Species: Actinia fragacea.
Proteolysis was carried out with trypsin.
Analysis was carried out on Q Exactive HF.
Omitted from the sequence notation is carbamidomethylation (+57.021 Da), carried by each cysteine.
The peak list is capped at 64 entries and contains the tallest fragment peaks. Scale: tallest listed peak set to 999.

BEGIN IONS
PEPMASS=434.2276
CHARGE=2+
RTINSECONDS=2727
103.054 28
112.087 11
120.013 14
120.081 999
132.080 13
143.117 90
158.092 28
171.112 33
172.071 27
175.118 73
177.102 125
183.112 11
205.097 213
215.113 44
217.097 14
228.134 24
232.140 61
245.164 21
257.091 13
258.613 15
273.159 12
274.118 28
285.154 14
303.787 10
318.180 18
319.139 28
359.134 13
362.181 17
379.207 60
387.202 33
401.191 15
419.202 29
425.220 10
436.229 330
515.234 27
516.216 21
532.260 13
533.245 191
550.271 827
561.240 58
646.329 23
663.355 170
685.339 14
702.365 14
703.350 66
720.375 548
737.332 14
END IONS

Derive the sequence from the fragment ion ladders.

Taking the precursor at m/z 434.2276 with its charge of 2+, we get a neutral mass of 866.441 Da.

Reading from the C-terminal end, the y series starts at water plus a proton (19.018):
y1 175.118: +156.100 = R
y2 232.140: +57.022 = G
y3 379.207: +147.067 = F
y4 436.229: +57.022 = G
y5 550.271: +114.042 = N
y6 663.355: +113.084 = L/I
y7 720.375: +57.020 = G
Spacing between the final y ion and MH+: 147.07 = F

The b ladder begins at 1.007 (a proton) and is read from the N-terminus:
b2 205.097: +204.090 = a gap that may be F + G (this step gives no order)
b3 318.180: +113.083 = L/I

FGINGFGR, calculated mass 866.440 Da, is the peptide that was matched. Caveat: nothing in these steps tells L from I.

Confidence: 0.99
Fragment matches: 112.09 [immonium R-NH3], 120.08 [immonium F], 143.12 [internal GI-CO], 158.09 [y1-NH3], 171.11 [internal GI], 172.07 [internal NG], 175.12 [y1], 177.10 [a2], 205.10 [b2], 215.11 [y2-NH3], 228.13 [internal IN], 232.14 [y2], 285.15 [internal GIN], 318.18 [b3], 319.14 [internal NGF], 362.18 [y3-NH3], 379.21 [y3], 419.20 [y4-NH3], 425.22 [p-H2O^2], 436.23 [y4], 533.25 [y5-NH3], 550.27 [y5], 646.33 [y6-NH3], 663.36 [y6], 703.35 [y7-NH3], 720.38 [y7]